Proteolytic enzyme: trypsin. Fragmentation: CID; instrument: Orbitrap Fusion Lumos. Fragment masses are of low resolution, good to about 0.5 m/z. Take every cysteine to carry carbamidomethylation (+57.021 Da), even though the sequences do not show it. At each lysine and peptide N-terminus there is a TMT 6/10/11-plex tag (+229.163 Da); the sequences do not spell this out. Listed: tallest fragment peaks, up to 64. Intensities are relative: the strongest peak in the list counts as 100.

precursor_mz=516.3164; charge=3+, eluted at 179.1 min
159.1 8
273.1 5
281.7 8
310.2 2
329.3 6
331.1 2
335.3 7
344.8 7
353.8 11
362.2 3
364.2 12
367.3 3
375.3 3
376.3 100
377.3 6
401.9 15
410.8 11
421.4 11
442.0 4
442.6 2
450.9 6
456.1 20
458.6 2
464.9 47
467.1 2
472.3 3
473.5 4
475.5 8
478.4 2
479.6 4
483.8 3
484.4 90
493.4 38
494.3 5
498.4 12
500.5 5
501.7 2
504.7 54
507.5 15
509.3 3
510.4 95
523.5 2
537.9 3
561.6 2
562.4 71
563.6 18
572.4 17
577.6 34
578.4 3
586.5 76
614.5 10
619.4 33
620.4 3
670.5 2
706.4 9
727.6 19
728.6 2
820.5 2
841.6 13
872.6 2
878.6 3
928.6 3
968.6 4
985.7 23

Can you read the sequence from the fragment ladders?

Precursor record: m/z 516.3164 | charge 3+ | neutral mass 1545.927 Da.

y series (read from the C-terminus; start 19.018, water plus a proton):
y1 376.3: +357.3 = K(+229.16)
y2 562.4: +186.1 = W
y3 619.4: +57.0 = G
y4 706.4: +87.0 = S
y5 820.5: +114.1 = N
From: last y ion; to: whole peptide (MH+); difference: 726.4 = a gap, left open

The b series goes from the N-terminus, and its starting value is a proton (1.007):
b ion 614.5: +613.5 = a gap, left open
b ion 727.6: +113.1 = L/I
b ion 841.6: +114.0 = N
b ion 928.6: +87.0 = S
b ion 985.7: +57.1 = G
From: last b ion; to: whole peptide (MH+ - H2O); difference: 543.2 = maybe K(+229.16) + W; order not shown

That gives (613.5 Da)LNSGWK; these steps do not settle the rest. L = Leu or Ile.

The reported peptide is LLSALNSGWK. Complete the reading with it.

(tmt)-LLSA weighs 613.400, for the gap of 613.5.
The peptide's calculated mass is 1545.928 Da.

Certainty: confident
Annotated peaks:
- W immonium, 159.1
- y2^2, 281.7
- y4^2, 353.8
- b5^2, 364.2
- y1, 376.3
- y1 M+1, 377.3
- y5-18^2, 401.9
- y5^2, 410.8
- b6^2, 421.4
- b7-18^2, 456.1
- b7^2, 464.9
- b8-18^2, 484.4
- b8^2, 493.4
- p-18^3, 510.4
- y2, 562.4
- b9-18^2, 577.6
- b9^2, 586.5
- b4, 614.5
- y3, 619.4
- y3 M+1, 620.4
- y4, 706.4
- b5, 727.6
- b5 M+1, 728.6
- y5, 820.5
- b6, 841.6
- b7, 928.6
- b8-17, 968.6
- b8, 985.7